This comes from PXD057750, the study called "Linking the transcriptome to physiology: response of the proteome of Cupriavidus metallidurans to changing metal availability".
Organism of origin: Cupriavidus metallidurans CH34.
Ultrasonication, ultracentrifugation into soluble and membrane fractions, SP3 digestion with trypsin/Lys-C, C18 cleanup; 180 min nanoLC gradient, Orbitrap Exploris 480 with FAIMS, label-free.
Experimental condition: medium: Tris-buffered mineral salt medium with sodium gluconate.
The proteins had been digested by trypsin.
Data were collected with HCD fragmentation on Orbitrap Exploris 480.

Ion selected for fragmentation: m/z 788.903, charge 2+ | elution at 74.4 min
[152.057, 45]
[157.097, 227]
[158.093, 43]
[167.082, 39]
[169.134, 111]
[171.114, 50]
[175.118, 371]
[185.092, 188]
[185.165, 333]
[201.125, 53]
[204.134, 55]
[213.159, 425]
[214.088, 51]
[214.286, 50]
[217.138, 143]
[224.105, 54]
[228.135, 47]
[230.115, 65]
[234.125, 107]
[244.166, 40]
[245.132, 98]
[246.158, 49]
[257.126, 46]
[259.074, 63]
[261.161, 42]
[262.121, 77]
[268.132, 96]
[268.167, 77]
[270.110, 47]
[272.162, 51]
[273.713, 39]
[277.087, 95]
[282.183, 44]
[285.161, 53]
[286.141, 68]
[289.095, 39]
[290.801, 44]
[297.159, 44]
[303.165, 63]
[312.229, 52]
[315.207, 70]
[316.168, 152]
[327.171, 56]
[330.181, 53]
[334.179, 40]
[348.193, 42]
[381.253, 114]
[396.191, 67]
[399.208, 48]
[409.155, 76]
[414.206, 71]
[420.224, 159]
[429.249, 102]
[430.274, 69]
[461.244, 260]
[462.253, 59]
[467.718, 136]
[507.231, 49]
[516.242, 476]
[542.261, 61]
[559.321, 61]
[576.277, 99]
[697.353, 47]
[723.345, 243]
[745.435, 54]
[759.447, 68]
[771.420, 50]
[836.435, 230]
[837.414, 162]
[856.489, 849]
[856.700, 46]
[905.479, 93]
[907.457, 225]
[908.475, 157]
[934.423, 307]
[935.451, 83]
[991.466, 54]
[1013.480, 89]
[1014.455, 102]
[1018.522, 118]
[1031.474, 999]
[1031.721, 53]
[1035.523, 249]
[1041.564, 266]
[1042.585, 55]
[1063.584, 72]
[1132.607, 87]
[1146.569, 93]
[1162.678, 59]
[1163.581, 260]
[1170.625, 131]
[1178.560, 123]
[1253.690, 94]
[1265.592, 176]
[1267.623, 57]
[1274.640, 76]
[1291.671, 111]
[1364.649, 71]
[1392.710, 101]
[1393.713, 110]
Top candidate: IVVSFPPGTGSDSSAR, probability 99%
Molecular formula: C68H109N19O24 | Theoretical neutral mass: 1575.7893 Da | Matched intensity: 37% | Bond coverage: 8 of 15 | Neutral mass: 1575.791 Da
Ion assignments: 175.118 [y1+] | 246.158 [y2+] | 420.224 [y4+] | 934.423 [y10+] | 467.718 [y10++] | 1031.474 [y11+] | 516.242 [y11++] | 1178.560 [y12+] | 1265.592 [y13+] | 1364.649 [y14+] | 213.159 [b2+] | 312.229 [b3+] | 158.093 [y1-NH3+] | 1013.480 [y11-H2O+] | 1014.455 [y11-NH3+] | 507.231 [y11-H2O++] | 723.345 [y15-H2O++] | 381.253 [b4-H2O+] | 185.165 [a2+] | 316.168 [internal-VSF-H2O] | 334.179 [internal-VSF]